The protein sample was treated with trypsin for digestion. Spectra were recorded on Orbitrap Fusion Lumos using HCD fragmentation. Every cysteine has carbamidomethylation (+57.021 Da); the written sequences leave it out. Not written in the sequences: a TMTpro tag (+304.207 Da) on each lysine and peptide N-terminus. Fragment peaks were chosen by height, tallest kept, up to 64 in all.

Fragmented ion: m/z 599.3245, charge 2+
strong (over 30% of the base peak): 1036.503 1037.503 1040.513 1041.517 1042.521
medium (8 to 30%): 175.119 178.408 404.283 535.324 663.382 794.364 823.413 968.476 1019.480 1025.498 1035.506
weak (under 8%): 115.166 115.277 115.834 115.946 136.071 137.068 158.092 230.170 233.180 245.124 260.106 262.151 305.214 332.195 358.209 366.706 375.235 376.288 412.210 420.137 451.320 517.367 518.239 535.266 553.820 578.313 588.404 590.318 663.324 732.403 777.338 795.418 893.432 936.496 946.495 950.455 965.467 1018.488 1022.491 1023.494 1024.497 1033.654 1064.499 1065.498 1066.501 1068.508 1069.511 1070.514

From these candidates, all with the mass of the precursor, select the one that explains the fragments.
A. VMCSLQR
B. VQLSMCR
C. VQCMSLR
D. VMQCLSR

Best fit: D

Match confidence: firm
Fragment ions: y1-NH3+ at 158.092 | y1+ at 175.119 | y2-NH3+ at 245.124 | y2+ at 262.151 | cleaved tag at 305.214 | y3-NH3+ at 358.209 | y3+ at 375.235 | a1+ at 376.288 | b1+ at 404.283 | y4-NH3+ at 518.239 | y4+ at 535.266 | b2+ at 535.324 | p-H2O++ at 590.318 | y5+ at 663.324 | b3+ at 663.382 | y6-NH3+ at 777.338 | y6+ at 794.364 | a4+ at 795.418 | b4+ at 823.413 | b5+ at 936.496